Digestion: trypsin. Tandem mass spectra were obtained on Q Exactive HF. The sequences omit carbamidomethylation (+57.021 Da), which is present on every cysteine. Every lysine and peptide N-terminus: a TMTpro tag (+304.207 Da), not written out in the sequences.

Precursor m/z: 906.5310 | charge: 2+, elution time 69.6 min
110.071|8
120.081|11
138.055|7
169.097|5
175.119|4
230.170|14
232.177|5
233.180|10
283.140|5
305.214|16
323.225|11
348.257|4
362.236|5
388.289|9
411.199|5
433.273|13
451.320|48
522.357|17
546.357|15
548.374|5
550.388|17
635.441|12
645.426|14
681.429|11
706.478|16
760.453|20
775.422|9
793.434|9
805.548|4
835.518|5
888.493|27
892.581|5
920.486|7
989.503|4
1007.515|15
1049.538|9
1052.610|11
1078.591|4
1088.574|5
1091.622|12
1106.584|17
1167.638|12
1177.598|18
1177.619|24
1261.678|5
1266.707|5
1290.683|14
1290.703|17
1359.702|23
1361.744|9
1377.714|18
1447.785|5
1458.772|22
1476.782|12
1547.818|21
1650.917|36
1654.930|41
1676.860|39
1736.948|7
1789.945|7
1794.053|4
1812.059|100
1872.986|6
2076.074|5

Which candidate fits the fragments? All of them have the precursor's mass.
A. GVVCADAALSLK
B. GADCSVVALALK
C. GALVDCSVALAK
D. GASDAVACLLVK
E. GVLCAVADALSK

Candidate C. The number of matched b and y ions is 3 for A, 6 for B, 20 for C, 5 for D and 3 for E.

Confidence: confident
Peak annotations:
305.214  whole tag
362.236  b1
433.273  b2
451.320  y1
522.357  y2
546.357  b3
635.441  y3
645.426  b4
706.478  y4
760.453  b5
805.548  y5
892.581  y6
920.486  b6
989.503  b7-H2O
1007.515  b7
1052.610  y7
1078.591  a8
1088.574  b8-H2O
1106.584  b8
1167.638  y8
1177.619  b9
1266.707  y9
1290.703  b10
1361.744  b11
1812.059  prec